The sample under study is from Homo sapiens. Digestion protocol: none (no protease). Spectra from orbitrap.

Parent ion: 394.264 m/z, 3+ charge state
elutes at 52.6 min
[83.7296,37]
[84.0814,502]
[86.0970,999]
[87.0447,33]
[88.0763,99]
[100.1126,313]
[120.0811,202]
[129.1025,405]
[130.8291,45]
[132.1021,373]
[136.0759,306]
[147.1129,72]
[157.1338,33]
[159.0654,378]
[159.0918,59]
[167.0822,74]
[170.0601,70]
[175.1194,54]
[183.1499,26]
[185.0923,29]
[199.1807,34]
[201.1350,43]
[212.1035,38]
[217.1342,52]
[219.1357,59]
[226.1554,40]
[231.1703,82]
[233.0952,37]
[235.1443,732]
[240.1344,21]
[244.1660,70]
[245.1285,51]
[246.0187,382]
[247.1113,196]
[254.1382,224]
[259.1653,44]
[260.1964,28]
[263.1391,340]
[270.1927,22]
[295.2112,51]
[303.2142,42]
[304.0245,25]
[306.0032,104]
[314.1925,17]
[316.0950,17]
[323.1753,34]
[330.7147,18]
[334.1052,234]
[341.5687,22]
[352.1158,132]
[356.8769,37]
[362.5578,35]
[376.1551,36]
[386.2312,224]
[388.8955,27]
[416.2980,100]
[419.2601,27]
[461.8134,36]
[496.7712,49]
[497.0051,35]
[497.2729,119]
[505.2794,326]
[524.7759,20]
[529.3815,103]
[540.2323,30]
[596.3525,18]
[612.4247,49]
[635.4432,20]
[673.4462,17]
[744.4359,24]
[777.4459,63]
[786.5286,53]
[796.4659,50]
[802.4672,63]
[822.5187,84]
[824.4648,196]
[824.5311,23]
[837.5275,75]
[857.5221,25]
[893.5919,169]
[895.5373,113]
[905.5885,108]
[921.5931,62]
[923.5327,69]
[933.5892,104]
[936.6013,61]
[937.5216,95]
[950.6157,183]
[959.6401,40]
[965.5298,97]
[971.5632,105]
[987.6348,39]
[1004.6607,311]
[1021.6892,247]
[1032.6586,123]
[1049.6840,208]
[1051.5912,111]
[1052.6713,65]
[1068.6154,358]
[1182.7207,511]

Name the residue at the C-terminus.
That is leucine or isoleucine (L/I).

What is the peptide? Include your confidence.
KPNQKKLIVL [firm]

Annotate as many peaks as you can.
84.08 -> imm(K-NH3), 86.10 -> imm(L/I), 132.10 -> y1, 226.16 -> b2, 231.17 -> y2, 323.18 -> b3-NH3, 596.35 -> b5, 837.53 -> b7, 933.59 -> b8-NH3, 950.62 -> b8, 1021.69 -> a9, 1032.66 -> b9-NH3, 1049.68 -> b9